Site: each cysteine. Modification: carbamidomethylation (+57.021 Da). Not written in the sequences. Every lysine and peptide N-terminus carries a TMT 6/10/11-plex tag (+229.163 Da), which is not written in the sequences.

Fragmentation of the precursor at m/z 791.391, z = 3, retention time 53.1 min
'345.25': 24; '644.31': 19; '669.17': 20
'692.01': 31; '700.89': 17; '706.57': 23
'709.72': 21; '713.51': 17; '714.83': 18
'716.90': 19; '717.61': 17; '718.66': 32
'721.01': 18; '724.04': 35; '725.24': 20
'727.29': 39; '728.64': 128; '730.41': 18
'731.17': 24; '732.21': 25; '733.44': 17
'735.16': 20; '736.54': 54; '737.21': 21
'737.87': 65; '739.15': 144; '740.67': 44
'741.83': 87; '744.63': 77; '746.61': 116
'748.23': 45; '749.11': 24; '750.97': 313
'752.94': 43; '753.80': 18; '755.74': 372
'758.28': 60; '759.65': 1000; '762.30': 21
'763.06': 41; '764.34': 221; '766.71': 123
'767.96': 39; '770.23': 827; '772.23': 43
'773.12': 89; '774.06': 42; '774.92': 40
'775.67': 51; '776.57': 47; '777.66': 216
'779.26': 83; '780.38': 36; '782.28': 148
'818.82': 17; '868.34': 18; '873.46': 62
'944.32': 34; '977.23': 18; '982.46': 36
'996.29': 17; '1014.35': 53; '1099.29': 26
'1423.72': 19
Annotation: 345.25 -> y3 +VAR, 736.54 -> y6 +YID, 873.46 -> y7 +H, 741.83 -> b12-NH3++ or b12-H2O++
Putative peptide: NAAM[+15.9949]GLEEETHAHYIDVAR - probable
Mods: oxidation on M4; Molecular formula: C98[13C]4H159N28[15N]O34S; Explained intensity: 4%; Protein: Serine/threonine-protein kinase SMG1 (SMG1, Q96Q15); Residues: 2913-2931; Observed mass: 2371.151 Da

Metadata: Sample organism: Homo sapiens. The study tests whether modulating Wnt signalling (WNT3A, WNT4, WNT5A, WNT5B, WNT5A plus WNT5B, or the tankyrase inhibitor G007-LK) helps hiPSC-derived stage 7 insulin-producing cells mature toward adult human islets. Cells from three hiPSC lines at stages S6, S7 day 7, S7 day 14 and Wnt-modulated S7 cells, together with pooled adult human islets, were compared by TMT 11-plex global proteomics. Each LC-MS run is one basic-pH fraction of a multiplexed pool, so each run holds all conditions. The sample: run type: fraction series; material: hiPSC-derived pancreatic endocrine cells and adult pancreatic islets (mixed in TMT pool); extract: basic pH reversed-phase peptide fraction. The peptides result from digestion with trypsin. The mass spectrometer used was Orbitrap Fusion, with CID as the fragmentation method. The fragment scans are low resolution (about ±0.5 m/z).